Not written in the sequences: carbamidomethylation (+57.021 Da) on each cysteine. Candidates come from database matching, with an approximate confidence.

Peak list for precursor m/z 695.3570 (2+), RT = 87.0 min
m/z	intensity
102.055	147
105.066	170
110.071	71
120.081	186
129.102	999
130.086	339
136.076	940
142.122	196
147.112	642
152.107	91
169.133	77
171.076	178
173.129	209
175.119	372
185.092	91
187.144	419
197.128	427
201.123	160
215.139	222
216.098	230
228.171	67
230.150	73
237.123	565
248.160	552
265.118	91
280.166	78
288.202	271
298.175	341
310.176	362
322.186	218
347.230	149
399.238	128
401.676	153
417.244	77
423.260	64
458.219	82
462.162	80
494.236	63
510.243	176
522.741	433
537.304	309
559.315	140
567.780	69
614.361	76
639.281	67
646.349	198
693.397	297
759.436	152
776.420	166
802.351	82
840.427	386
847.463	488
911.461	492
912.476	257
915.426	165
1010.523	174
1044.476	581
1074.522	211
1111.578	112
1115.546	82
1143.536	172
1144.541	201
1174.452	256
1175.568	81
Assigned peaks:
129.102  y1-H2O
130.086  y1-NH3
136.076  Y immonium
147.112  y1
187.144  a2
197.128  b2-H2O
215.139  b2
298.175  b3-H2O
310.176  y2
423.260  y3
537.304  y4
693.397  y6
840.427  y7
847.463  y8-CH4SO
911.461  y8
1010.523  y9-CH4SO
1074.522  y9
1111.578  y10-CH4SO
1175.568  y10
Hits:
1) LTTYAM[Oxidation]GVNIYK	99%
Modified residues: oxidation on M6 | Formula: C63H100N14O19S | Theoretical neutral mass: 1388.7010 Da | Share of listed intensity explained: 47% | Backbone bonds with an ion: 9 of 11 | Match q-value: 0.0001 | Measured neutral mass: 1388.699 Da | Stretches of unproven order: L1-T2, G7-V8
Probably mixed in: TRHDEYLEVTK [z=2] - y2 248.160, y3 347.230, b4 510.243, b5 639.281, b6 802.351, b7 915.426, b8 1044.476, b9 1143.536

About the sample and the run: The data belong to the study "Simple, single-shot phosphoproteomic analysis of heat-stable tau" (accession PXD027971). Organisms in this study: Macaca mulatta and Rattus norvegicus. Recorded for this sample: material: dorsolateral prefrontal cortex; time: 15.5 years of age; age group: young; extract: heat-stable fraction, total lysate (unenriched). The peptides come from proteins digested with trypsin. Measurements were performed with Q Exactive as the instrument.